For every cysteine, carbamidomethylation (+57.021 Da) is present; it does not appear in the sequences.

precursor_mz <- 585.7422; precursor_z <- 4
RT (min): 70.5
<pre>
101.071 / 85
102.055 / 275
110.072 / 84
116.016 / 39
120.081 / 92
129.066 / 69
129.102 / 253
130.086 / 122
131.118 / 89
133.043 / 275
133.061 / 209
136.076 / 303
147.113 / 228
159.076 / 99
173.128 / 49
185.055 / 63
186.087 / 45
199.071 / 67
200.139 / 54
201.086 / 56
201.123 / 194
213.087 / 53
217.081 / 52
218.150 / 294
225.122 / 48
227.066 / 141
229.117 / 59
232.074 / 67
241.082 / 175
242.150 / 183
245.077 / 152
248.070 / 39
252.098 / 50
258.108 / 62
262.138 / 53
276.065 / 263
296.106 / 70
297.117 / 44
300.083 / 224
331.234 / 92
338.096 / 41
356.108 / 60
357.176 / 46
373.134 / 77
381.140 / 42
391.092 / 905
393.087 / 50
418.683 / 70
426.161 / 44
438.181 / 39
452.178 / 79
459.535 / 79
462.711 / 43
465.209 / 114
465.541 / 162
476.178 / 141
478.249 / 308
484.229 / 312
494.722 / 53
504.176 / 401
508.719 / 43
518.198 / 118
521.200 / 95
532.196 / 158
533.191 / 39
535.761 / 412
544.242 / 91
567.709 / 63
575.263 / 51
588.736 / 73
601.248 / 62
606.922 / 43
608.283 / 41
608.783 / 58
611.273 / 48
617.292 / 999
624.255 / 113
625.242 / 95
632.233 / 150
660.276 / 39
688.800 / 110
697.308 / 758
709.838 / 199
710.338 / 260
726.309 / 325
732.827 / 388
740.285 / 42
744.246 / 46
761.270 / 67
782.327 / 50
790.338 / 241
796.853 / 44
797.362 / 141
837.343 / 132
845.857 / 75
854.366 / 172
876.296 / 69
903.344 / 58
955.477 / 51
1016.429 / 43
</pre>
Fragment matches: 617.292 [y(11)^2+] | 391.092 [b(3)] | 697.308 [y(12)^2+] | 535.761 [y(10)^2+] | 504.176 [b(4)] | 732.827 [y(13)^2+] | 478.249 [y(9)^2+] | 136.076 [Imm-Y] | 218.150 [y(2)] | 133.043 [Imm-C(cam)] | 102.055 [Imm-E] | 276.065 [b(2)] | 129.102 [y(1)-H2O] | 790.338 [y(14)^2+] | 147.113 [y(1)] | 201.123 [y(2)-NH3] | 242.150 [LQ internal] | 465.541 [y(12)^3+ M+1] | 245.077 [ED internal] | 632.233 [b(5)] | 227.066 [ED-H2O internal] | 476.178 [a(4)] | 130.086 [y(1)-NH3] | 465.209 [y(12)^3+] | 688.800 [y(12)-NH3^2+] | 331.234 [y(3)] | 101.071 [Imm-Q] | 110.072 [Imm-H] | 373.134 [QED internal] | 845.857 [y(15)-H2O^2+] | 876.296 [b(7)] | 232.074 [AC internal] | 761.270 [b(6)] | 258.108 [QE internal] | 229.117 [DL internal] | 608.783 [y(11)-NH3^2+] | 200.139 [y(2)-H2O] | 217.081 [ED-CO internal] | 357.176 [DLQ internal] | 744.246 [b(6)-NH3] | 248.070 [a(2)]
Hits: {"DCDLQEDACYN(deam)CGRGGHIAK": "99%"}
PTMs: deamidation on N11
Chemical formula: C92H142N30O36S3
Monoisotopic mass: 2338.9365 Da
Protein match: CCHC-type zinc finger nucleic acid binding protein (CNBP, P62633)
Location: 66-85
Organism: Homo sapiens

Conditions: The sample analysed here came from Homo sapiens. Sample details: material: colorectal tissue, microdissected cells (FFPE); clinical group: adenoma. The proteins had been digested by trypsin. Fragmented by HCD.